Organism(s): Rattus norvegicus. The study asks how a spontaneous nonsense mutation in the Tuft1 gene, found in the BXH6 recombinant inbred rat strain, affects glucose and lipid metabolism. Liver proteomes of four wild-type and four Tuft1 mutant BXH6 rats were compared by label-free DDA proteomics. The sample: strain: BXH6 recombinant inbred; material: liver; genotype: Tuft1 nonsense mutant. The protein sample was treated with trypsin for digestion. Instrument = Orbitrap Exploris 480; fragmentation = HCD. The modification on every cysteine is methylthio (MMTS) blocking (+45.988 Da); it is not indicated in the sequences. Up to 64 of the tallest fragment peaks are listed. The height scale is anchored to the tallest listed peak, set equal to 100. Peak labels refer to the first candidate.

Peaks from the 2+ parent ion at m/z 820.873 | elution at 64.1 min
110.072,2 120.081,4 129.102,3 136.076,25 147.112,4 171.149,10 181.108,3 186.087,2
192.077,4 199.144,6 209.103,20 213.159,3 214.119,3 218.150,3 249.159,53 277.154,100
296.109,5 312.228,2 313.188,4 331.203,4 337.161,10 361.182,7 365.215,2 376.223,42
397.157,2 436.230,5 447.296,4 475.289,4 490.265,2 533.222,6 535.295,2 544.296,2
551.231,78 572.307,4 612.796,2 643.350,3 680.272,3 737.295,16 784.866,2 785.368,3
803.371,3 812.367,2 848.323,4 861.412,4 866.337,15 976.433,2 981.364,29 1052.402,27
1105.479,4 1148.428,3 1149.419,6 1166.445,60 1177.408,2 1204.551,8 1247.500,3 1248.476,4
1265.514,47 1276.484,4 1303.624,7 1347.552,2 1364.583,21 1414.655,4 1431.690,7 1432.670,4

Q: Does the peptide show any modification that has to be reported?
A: None to report.

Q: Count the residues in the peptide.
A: 15 residues in total.

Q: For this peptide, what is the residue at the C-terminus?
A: It is lysine (K).

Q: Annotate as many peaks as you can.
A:
y1: 147.11
y2: 296.11
y3: 397.16
y5: 551.23
y6: 680.27
y7: 737.30
y8: 866.34
y9: 981.36
y10: 1052.40
y11: 1166.45
y12: 1265.51
y13: 1364.58
b2: 277.15
b3: 376.22
b4: 475.29
y1-H2O: 129.10
y5-H2O: 533.22
y8-H2O: 848.32
y11-H2O: 1148.43
y11-NH3: 1149.42
y12-H2O: 1247.50
y12-NH3: 1248.48
y13-NH3: 1347.55
b5-NH3: 572.31
b6-NH3: 643.35
a2: 249.16
a4: 447.30
int(VV-CO): 171.15
int(NA): 186.09
int(VV): 199.14
int(LV): 213.16
int(VN): 214.12
int(LVV): 312.23
int(VVN): 313.19
immonium Y: 136.08

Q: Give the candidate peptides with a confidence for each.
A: YLVVNADEGEPGTCK [secure]
Apparently also in the isolation window: AHQVVEDGYEFFAK, 2+, precursor 820.39. Ions: b2 209.10, y2 218.15, b3 337.16, y3 365.22, b4 436.23, b5 535.30, y7 861.41, y9 1105.48, y10 1204.55, y11 1303.62